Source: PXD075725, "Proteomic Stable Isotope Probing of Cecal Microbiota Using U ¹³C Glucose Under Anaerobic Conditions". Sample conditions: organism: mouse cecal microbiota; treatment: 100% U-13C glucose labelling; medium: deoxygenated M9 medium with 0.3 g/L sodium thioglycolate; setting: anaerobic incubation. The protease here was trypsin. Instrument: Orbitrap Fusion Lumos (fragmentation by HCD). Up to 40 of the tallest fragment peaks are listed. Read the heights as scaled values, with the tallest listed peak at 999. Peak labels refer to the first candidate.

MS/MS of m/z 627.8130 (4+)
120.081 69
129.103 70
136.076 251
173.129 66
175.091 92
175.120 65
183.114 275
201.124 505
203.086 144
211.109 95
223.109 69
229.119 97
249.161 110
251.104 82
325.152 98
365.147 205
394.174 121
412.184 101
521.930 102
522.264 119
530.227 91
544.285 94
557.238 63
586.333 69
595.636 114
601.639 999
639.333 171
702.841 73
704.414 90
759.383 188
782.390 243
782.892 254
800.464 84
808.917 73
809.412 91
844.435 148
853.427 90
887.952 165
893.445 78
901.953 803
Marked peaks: [(136.076, "Y immonium"), (175.120, "y1"), (201.124, "a2"), (211.109, "b2-H2O"), (223.109, "int SY-CO"), (229.119, "b2"), (251.104, "int SY"), (325.152, "b3-H2O"), (365.147, "int NSY"), (412.184, "b4-H2O"), (601.639, "y16+++"), (639.333, "y17+++"), (704.414, "y6"), (853.427, "y15++"), (893.445, "y16-NH3++"), (901.953, "y16++")]
Possible identities:
1. EVNSYIPGEGHNLQEHSIVMVR | 90%
Formula: C108H170N32O35S
Bonds covered: 6 of 21
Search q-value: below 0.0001
Observed mass: 2507.223 Da
Order not shown by the fragments: E1-V2, N3-Y5, G8-H16, S17-V21